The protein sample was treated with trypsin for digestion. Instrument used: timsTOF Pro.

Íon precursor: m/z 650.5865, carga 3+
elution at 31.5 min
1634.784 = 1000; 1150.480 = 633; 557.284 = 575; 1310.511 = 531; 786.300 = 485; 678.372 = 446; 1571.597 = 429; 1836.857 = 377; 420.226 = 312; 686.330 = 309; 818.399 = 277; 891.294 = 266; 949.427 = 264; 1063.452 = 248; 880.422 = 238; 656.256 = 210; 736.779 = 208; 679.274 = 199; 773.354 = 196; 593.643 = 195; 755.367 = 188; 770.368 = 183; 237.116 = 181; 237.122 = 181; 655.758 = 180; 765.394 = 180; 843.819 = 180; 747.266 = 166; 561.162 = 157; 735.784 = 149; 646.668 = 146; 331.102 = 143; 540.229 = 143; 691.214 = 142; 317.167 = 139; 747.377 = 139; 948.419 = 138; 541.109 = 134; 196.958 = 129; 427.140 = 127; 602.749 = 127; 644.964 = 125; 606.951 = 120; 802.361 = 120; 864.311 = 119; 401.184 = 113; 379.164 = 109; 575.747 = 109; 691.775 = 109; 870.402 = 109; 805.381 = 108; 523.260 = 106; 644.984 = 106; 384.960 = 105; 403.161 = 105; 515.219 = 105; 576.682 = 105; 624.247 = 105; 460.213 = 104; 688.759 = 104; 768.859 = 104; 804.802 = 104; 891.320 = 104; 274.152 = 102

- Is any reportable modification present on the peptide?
  The answer is yes: carbamidomethylation on C5, carbamidomethylation on C6 and carbamidomethylation on C13.

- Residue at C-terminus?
  Lysine, K.

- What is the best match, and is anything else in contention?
  1) TYNTC[Carbamidomethyl]C[Carbamidomethyl]SDFDEHC[Carbamidomethyl]LK | 0.99

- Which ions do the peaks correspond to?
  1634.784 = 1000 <unassigned>; 1150.480 = 633 <y9+>; 557.284 = 575 <y4+>; 1310.511 = 531 <y10+>; 786.300 = 485 <y12++>; 678.372 = 446 <unassigned>; 1571.597 = 429 <y12+>; 1836.857 = 377 <unassigned>; 420.226 = 312 <y3+>; 686.330 = 309 <y5+>; 818.399 = 277 <unassigned>; 891.294 = 266 <unassigned>; 949.427 = 264 <unassigned>; 1063.452 = 248 <y8+>; 880.422 = 238 <unassigned>; 656.256 = 210 <y10++ iso1>; 736.779 = 208 <unassigned>; 679.274 = 199 <unassigned>; 773.354 = 196 <unassigned>; 593.643 = 195 <unassigned>; 755.367 = 188 <unassigned>; 770.368 = 183 <unassigned>; 237.116 = 181 <unassigned>; 237.122 = 181 <a2+>; 655.758 = 180 <y10++>; 765.394 = 180 <unassigned>; 843.819 = 180 <unassigned>; 747.266 = 166 <unassigned>; 561.162 = 157 <unassigned>; 735.784 = 149 <y11++>; 646.668 = 146 <unassigned>; 331.102 = 143 <unassigned>; 540.229 = 143 <unassigned>; 691.214 = 142 <unassigned>; 317.167 = 139 <unassigned>; 747.377 = 139 <unassigned>; 948.419 = 138 <y7+>; 541.109 = 134 <unassigned>; 196.958 = 129 <unassigned>; 427.140 = 127 <internal EHC[Carbamidomethyl]>; 602.749 = 127 <unassigned>; 644.964 = 125 <unassigned>; 606.951 = 120 <unassigned>; 802.361 = 120 <unassigned>; 864.311 = 119 <unassigned>; 401.184 = 113 <y6++>; 379.164 = 109 <b3+>; 575.747 = 109 <y9++>; 691.775 = 109 <unassigned>; 870.402 = 109 <unassigned>; 805.381 = 108 <unassigned>; 523.260 = 106 <unassigned>; 644.984 = 106 <unassigned>; 384.960 = 105 <unassigned>; 403.161 = 105 <unassigned>; 515.219 = 105 <unassigned>; 576.682 = 105 <unassigned>; 624.247 = 105 <unassigned>; 460.213 = 104 <unassigned>; 688.759 = 104 <unassigned>; 768.859 = 104 <unassigned>; 804.802 = 104 <unassigned>; 891.320 = 104 <unassigned>; 274.152 = 102 <unassigned>

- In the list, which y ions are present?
  y3, y4, y5, y6, y7, y8, y9, y10, y11 and y12.

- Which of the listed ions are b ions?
  b3.

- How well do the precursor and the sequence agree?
  A theoretical m/z of 650.5869 puts the error at -0.7 ppm.

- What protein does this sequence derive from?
  Autotaxin isoform X1 (enpp2, A0A6P6MQN3, Carassius auratus), residues 77 to 91; number of other genes with the same peptide: 3.